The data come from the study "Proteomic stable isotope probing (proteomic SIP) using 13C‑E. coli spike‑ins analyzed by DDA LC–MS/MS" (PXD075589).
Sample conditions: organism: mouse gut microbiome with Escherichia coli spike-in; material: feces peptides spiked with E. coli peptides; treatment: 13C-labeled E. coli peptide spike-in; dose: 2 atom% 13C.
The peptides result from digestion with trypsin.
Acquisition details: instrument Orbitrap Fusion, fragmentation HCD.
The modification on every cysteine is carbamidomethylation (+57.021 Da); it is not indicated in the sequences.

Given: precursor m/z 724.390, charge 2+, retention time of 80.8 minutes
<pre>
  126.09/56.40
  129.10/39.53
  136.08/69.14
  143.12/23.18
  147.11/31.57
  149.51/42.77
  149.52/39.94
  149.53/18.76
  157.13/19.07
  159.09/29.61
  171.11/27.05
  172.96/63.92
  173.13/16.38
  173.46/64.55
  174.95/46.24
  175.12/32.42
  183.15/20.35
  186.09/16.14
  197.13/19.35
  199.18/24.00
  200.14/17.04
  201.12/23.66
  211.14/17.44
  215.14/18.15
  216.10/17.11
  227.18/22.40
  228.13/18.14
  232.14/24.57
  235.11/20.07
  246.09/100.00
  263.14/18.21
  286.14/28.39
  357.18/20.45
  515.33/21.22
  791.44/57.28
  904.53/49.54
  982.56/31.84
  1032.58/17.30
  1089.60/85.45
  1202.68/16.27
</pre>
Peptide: MNIGQIFEAVLGR
Probability: 99%
PTMs: none | Molecular formula: C64H106N18O18S | Monoisotopic mass: 1446.7653 Da | Bonds covered: 8 of 12 | Measured neutral mass: 1446.765 Da | Residues whose order the peaks leave open: M1-N2, F7-E8, A9-L11
Peak annotations:
* 175.12 = y1
* 232.14 = y2
* 246.09 = b2
* 515.33 = y5
* 791.44 = y7
* 904.53 = y8
* 1032.58 = y9
* 1089.60 = y10
* 1202.68 = y11